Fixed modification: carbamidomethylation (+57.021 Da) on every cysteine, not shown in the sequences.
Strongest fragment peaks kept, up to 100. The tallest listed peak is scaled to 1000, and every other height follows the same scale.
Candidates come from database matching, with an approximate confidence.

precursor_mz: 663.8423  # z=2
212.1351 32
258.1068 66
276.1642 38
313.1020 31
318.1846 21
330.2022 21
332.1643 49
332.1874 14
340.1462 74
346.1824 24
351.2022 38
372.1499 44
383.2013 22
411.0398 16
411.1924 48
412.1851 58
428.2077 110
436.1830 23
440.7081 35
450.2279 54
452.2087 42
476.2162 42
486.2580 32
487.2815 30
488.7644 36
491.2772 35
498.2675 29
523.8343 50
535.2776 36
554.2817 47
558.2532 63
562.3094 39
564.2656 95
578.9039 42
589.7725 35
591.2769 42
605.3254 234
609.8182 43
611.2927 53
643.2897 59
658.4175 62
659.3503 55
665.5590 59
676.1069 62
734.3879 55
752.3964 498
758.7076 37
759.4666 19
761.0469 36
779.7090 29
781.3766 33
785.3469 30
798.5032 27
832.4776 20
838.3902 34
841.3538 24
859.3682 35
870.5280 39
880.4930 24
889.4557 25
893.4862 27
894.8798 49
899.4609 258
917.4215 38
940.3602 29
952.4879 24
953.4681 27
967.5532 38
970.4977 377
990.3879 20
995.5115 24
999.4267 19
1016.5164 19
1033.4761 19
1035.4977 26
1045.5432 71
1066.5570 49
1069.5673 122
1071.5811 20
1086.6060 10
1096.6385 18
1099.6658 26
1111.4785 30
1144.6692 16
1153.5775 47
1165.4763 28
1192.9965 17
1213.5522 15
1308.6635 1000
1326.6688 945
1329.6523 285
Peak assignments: [(258.1068, "b2"), (276.1642, "y2"), (340.1462, "b3-NH3"), (411.1924, "b4-NH3"), (428.2077, "b4"), (450.2279, "y6²⁺"), (535.2776, "y8²⁺"), (558.2532, "b5-NH3"), (605.3254, "y4"), (734.3879, "y5-H2O"), (752.3964, "y5"), (899.4609, "y6"), (952.4879, "y7-H2O"), (953.4681, "y7-NH3"), (970.4977, "y7"), (1069.5673, "y8"), (1326.6688, "precursor")]
Match: QEVAFFDK[hydroxyisobutyryl]TR (0.90)
Modified residues: hydroxyisobutyrylation on K8; Chemical formula: C60H91N15O19; Calculated mass: 1325.6616 Da; Explained intensity: 45%; Cleavages seen: 6 of 9; Protein match: ATP-binding cassette sub-family B member 10, mitochondrial (Abcb10, Q9JI39); Location: 223-232; Measured neutral mass: 1325.670 Da; Order taken from the database: Q1-E2, D7-K8, T9-R10

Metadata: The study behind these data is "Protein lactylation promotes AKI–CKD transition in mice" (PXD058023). The sample under study is from Mus musculus. Conditions of this sample: material: kidney. The proteins underwent trypsin digestion. Data acquired on timsTOF Pro. The software merged each recognised isotope cluster into one peak at charge 1.